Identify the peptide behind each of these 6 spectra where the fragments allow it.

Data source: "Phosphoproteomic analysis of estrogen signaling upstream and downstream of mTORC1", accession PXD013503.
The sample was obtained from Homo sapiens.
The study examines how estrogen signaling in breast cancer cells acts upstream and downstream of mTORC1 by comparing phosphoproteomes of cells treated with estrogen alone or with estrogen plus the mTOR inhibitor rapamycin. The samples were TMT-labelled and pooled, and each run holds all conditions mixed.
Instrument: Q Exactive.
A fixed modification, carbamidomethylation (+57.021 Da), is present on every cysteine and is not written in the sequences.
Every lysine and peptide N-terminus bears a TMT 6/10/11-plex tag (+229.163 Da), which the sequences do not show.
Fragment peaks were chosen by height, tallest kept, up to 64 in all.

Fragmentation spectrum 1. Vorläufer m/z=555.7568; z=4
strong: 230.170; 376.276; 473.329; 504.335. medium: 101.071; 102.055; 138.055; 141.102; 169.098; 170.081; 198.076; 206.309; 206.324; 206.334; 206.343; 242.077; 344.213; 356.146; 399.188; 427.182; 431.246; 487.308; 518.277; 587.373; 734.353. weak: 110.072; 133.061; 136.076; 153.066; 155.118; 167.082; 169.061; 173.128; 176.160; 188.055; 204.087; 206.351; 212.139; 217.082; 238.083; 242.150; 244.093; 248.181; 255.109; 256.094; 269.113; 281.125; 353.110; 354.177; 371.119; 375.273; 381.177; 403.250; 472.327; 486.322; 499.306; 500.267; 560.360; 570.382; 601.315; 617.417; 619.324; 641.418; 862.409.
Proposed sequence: NSSTDQGS[Phospho]DEEGSLQK
Probability correct: 0.55
Other possibilities: NSSTDQGSDEEGS[Phospho]LQK (0.45)
From protein: General transcription factor 3C polypeptide 1 (GTF3C1, Q12789)
Fragment annotation, taking the likeliest candidate: 101.071 is imm. Q; 102.055 is imm. E; 230.170 is intact tag; 344.213 is b(1); 376.276 is y(1); 403.250 is a(2); 431.246 is b(2); 486.322 is y(2)-H2O; 487.308 is y(2)-NH3; 500.267 is b(3)-H2O; 504.335 is y(2); 518.277 is b(3); 601.315 is b(4)-H2O; 617.417 is y(3); 619.324 is b(4); 734.353 is b(5); 862.409 is b(6)

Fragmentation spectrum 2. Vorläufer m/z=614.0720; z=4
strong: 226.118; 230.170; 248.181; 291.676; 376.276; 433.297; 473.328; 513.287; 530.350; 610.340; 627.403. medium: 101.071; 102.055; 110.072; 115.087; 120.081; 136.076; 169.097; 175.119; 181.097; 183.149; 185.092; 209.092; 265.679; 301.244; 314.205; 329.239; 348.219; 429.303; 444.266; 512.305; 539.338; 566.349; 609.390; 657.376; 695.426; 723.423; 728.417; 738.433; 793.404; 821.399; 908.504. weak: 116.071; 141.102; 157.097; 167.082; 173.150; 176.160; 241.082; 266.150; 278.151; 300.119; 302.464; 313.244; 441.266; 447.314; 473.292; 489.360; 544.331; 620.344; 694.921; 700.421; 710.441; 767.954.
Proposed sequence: VDS[Phospho]PLPSDKAPT[Phospho]PPGK
Probability correct: 0.75
Other possibilities: VDS[Phospho]PLPS[Phospho]DKAPTPPGK (0.25)
From protein: Transmembrane protein 115 (TMEM115, Q12893)
Fragment annotation, taking the likeliest candidate: 141.102 is internal AP-CO; 157.097 is internal PS-CO; 167.082 is internal PS-H2O; 169.097 is internal AP; 185.092 is internal PS; 230.170 is intact tag; 265.679 is y(3)++; 300.119 is internal PSD; 301.244 is a(1); 314.205 is y(4)++; 329.239 is b(1); 376.276 is y(1); 429.303 is internal KA; 433.297 is y(2); 444.266 is b(2); 473.292 is internal DK; 513.287 is b(3)-H3PO4; 530.350 is y(3); 544.331 is internal DKA; 609.390 is y(4)-H2O; 610.340 is b(4)-H3PO4; 627.403 is y(4); 657.376 is internal PSDK; 710.441 is y(5)-H3PO4; 723.423 is b(5)-H3PO4; 728.417 is internal PSDKA; 767.954 is y(11)-H3PO4++; 793.404 is a(5); 821.399 is b(5)

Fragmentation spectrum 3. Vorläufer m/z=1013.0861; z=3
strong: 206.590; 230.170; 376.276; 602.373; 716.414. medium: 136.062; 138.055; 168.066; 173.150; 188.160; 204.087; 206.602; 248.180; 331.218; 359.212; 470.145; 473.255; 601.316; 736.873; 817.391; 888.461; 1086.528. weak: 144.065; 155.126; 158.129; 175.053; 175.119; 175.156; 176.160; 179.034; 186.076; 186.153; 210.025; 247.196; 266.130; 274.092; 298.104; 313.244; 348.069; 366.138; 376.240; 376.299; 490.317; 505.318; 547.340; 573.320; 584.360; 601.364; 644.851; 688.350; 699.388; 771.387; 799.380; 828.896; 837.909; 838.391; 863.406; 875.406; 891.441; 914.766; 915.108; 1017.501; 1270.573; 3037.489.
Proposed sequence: ENQSEGKGS[Phospho]DS[Phospho]DS[Phospho]EGDNPEK at M+1
Probability correct: 0.99
Molecular formula: C104[13C]12H188N28[15N]3O57P3 | Share of listed intensity explained: 60% | From protein: Vacuolar protein sorting-associated protein 4A (VPS4A, Q9UN37)
Fragment annotation: 230.170 is intact tag; 331.218 is a(1); 359.212 is b(1); 376.276 is y(1); 473.255 is b(2); 505.318 is y(2); 573.320 is a(3); 584.360 is y(3)-H2O; 601.316 is b(3); 602.373 is y(3); 644.851 is b(8)++; 688.350 is b(4); 699.388 is y(4)-NH3; 716.414 is y(4); 736.873 is b(10)-H3PO4++; 799.380 is b(5)-H2O; 817.391 is b(5); 888.461 is y(6); 1017.501 is y(7); 1086.528 is y(8)-H3PO4

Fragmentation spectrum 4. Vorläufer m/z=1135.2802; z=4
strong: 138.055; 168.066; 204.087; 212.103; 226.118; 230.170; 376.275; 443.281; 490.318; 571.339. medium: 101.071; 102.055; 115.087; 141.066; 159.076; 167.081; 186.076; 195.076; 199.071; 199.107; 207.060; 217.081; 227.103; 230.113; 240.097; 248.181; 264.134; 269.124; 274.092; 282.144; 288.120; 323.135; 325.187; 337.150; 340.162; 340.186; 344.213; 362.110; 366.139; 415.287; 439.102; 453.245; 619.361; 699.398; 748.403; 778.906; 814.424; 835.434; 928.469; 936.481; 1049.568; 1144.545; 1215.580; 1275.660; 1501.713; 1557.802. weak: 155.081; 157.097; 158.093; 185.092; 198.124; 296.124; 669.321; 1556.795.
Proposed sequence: no confident match

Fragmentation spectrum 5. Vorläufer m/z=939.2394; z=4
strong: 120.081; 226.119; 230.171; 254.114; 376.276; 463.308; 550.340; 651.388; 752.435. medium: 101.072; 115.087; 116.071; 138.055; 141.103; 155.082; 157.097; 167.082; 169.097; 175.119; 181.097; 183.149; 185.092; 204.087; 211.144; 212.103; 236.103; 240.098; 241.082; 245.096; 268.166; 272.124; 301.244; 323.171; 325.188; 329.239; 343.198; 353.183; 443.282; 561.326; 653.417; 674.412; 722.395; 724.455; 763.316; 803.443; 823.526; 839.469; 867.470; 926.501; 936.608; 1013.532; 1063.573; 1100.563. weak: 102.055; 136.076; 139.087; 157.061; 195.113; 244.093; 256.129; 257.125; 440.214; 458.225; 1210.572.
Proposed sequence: no confident match

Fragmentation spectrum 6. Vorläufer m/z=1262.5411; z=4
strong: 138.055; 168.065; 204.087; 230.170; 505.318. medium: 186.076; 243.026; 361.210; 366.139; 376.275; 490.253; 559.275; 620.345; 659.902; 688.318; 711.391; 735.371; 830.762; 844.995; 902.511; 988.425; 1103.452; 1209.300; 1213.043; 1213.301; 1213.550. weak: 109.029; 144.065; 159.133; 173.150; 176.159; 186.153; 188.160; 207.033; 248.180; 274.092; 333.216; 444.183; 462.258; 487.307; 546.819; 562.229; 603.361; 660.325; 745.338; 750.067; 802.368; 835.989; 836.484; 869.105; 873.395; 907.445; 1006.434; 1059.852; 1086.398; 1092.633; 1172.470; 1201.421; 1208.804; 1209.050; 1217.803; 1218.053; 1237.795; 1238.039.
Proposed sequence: MES[Phospho]EGGADDS[Phospho]AEEGDLLDDDDNEDRGDDQLELIKDDEK at M+2
Probability correct: 0.95
Molecular formula: C189[13C]12H319N48[15N]3O93P2S | Share of listed intensity explained: 48% | From protein: Heterogeneous nuclear ribonucleoproteins C1/C2 (HNRNPC, P07910)
Fragment annotation: 230.170 is intact tag; 333.216 is a(1); 361.210 is b(1); 376.275 is y(1); 444.183 is internal DRGD; 462.258 is a(2); 487.307 is y(2)-H2O; 490.253 is b(2); 505.318 is y(2); 546.819 is y(5)++; 559.275 is b(3)-H3PO4; 603.361 is y(6)++; 620.345 is y(3); 659.902 is y(7)++; 688.318 is b(4)-H3PO4; 711.391 is y(14)+++; 735.371 is y(4); 745.338 is b(5)-H3PO4; 830.762 is y(17)+++; 835.989 is y(10)-H2O++; 836.484 is y(10)-NH3++; 844.995 is y(10)++; 869.105 is y(18)+++; 873.395 is b(7)-H3PO4; 902.511 is y(11)++; 907.445 is y(19)+++; 988.425 is b(8)-H3PO4; 1086.398 is b(8); 1092.633 is y(5); 1103.452 is b(9)-H3PO4; 1201.421 is b(9)